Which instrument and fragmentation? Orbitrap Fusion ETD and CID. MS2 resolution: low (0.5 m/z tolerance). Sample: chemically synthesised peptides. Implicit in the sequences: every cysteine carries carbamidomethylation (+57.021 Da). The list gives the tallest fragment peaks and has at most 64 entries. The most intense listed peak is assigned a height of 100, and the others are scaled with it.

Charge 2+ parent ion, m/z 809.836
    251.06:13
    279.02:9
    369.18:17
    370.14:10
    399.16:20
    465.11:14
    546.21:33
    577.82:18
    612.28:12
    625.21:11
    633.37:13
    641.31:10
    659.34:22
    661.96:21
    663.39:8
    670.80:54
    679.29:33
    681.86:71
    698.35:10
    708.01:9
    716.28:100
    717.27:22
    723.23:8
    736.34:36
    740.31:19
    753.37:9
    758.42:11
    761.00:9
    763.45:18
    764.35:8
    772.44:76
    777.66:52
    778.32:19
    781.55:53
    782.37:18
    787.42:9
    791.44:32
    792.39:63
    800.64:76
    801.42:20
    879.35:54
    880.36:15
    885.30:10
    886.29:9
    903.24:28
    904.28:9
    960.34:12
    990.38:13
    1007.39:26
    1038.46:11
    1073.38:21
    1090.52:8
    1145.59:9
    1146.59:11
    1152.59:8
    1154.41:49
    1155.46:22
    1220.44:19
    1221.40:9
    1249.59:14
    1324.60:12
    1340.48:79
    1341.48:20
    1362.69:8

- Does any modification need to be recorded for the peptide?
  Yes. Mods: oxidation on M5.

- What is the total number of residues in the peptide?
  14 residues.

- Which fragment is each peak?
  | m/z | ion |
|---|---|
| 251.06 | a2+ |
| 279.02 | b2+ |
| 399.16 | y4+ |
| 465.11 | b4+ |
| 546.21 | y5+ |
| 577.82 | y10++ |
| 612.28 | b5+ |
| 659.34 | y6+ |
| 670.80 | y12++ |
| 679.29 | b11++ |
| 716.28 | y7+ |
| 717.27 | y7+ M+1 |
| 723.23 | b6-NH3+ |
| 736.34 | y13++ |
| 740.31 | b6+ |
| 772.44 | b13++ |
| 800.64 | precursor-H2O++ |
| 879.35 | y8+ |
| 880.36 | y8+ M+1 |
| 885.30 | b7-H2O+ |
| 903.24 | b7+ |
| 904.28 | b7+ M+1 |
| 960.34 | b8+ |
| 990.38 | y9-NH3+ |
| 1007.39 | y9+ |
| 1073.38 | b9+ |
| 1154.41 | y10+ |
| 1155.46 | y10+ M+1 |
| 1220.44 | b10+ |
| 1221.40 | b10+ M+1 |
| 1340.48 | y12+ |
| 1341.48 | y12+ M+1 |

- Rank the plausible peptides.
  1. FMGEM[Oxidation]QYGLFHGEG	high

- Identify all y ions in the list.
  y4, y5, y6, y7, y8, y9, y10, y12 and y13.

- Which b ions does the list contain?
  b2, b4, b5, b6, b7, b8, b9, b10, b11 and b13.

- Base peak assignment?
  m/z: 716.28 | Ion: y7+ | Description: the last 7 residues (GLFHGEG), charge 1+

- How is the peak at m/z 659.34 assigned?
  Assignment for m/z 659.34: y6+, i.e. the last 6 residues (LFHGEG), charge 1+.